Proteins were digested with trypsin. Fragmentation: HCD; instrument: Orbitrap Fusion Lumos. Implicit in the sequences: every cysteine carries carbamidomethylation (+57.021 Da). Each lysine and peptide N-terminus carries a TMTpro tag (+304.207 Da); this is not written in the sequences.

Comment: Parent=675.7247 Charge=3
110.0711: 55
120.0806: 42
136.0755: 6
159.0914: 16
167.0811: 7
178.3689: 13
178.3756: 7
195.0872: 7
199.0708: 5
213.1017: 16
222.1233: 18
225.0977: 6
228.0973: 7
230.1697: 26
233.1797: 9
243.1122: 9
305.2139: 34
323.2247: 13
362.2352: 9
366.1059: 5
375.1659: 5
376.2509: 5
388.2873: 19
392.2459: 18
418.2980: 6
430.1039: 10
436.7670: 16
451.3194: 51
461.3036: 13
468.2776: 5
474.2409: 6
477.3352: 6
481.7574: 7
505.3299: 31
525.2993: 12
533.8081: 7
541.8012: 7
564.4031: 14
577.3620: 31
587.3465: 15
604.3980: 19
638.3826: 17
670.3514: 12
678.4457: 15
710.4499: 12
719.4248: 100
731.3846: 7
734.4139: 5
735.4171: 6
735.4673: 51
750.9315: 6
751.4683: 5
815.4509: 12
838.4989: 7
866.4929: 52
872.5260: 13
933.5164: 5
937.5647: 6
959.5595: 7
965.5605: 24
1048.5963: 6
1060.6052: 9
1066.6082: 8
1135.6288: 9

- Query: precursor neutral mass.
  That works out to 2024.152 Da: (m/z − 1.00728) × 3.

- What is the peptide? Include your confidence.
  SIVDFVTSHGNIK (confidence 99%)

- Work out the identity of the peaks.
  110.0711: immonium H, 120.0806: immonium F, 195.0872: HG internal, 225.0977: SH internal, 305.2139: whole tag, 392.2459: b1, 436.7670: y5^2, 451.3194: y1, 477.3352: a2, 505.3299: b2, 564.4031: y2, 604.3980: b3, 678.4457: y3, 719.4248: b4, 731.3846: b11^2, 735.4673: y4, 838.4989: a5, 866.4929: b5, 872.5260: y5, 937.5647: a6, 959.5595: y6, 965.5605: b6, 1048.5963: b7-H2O, 1060.6052: y7, 1066.6082: b7, 1135.6288: b8-H2O

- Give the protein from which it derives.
  Carboxypeptidase A1 (Cpa1, Q7TPZ8), residues 288 to 300.